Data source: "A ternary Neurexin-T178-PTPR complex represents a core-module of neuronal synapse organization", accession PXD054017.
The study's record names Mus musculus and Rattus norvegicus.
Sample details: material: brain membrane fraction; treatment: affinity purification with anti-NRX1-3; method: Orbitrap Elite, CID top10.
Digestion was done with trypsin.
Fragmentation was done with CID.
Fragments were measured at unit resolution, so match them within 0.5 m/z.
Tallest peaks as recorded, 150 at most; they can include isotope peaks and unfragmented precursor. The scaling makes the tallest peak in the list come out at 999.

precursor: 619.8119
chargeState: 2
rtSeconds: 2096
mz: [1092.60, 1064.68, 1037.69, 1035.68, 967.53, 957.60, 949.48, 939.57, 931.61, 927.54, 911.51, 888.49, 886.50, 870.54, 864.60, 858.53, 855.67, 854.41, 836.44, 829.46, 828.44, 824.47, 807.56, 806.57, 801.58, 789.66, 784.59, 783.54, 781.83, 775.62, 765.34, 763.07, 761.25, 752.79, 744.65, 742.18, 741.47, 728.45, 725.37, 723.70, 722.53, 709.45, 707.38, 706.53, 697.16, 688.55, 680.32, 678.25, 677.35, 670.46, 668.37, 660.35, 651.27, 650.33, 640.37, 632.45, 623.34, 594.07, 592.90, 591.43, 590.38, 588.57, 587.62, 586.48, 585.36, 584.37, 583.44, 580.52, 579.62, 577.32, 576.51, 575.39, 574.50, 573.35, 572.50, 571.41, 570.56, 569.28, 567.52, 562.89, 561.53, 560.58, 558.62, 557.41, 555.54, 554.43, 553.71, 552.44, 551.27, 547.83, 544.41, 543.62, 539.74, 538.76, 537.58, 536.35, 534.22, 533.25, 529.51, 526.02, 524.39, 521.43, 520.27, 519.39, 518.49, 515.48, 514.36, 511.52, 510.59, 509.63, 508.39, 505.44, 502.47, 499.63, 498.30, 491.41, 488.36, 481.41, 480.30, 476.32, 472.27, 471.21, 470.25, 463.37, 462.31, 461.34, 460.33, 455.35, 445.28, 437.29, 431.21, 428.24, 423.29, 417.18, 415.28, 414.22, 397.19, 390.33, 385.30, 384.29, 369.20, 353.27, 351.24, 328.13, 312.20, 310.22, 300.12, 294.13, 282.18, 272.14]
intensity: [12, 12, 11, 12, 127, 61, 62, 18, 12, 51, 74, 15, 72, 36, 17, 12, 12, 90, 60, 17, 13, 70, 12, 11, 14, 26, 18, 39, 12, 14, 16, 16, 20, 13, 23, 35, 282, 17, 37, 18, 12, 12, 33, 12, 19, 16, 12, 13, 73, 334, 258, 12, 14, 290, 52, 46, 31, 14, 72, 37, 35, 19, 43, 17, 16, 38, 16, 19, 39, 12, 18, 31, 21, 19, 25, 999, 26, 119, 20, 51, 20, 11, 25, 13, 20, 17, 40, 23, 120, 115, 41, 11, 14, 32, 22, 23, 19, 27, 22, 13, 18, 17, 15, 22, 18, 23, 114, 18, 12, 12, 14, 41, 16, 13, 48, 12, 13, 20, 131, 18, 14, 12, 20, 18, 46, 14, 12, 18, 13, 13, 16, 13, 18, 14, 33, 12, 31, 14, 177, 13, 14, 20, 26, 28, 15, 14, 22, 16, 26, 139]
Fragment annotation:
571.41  y5
670.46  y6
650.33  b8-H2O
741.47  y7
668.37  b8
385.30  y3
272.14  y2
480.30  b6-H2O
967.53  b11
551.27  b7-H2O
569.28  b7
514.36  y4
854.41  b10
949.48  b11-H2O
836.44  b10-H2O
640.37  a8
562.89  y11(2+)
927.54  y9
498.30  b6
725.37  b9
870.54  y8
707.38  b9-H2O
351.24  b5-H2O
572.50  y5 13C
515.48  y4 13C
552.44  b7-H2O 13C
481.41  b6-H2O 13C
651.27  b8-H2O 13C
Peptide call: GGS[-18.0106]QGEAVGELPR, good, 85%
Calculated monoisotopic mass: 1237.6051 Da
Mass error: +3.3 ppm
Matched intensity: 58%
Bond coverage: 9 of 12
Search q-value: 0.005
Source protein: 2',3'-cyclic-nucleotide 3'-phosphodiesterase (Cnp, P16330)
Protein positions: 356-368
Precursor neutral mass: 1237.609 Da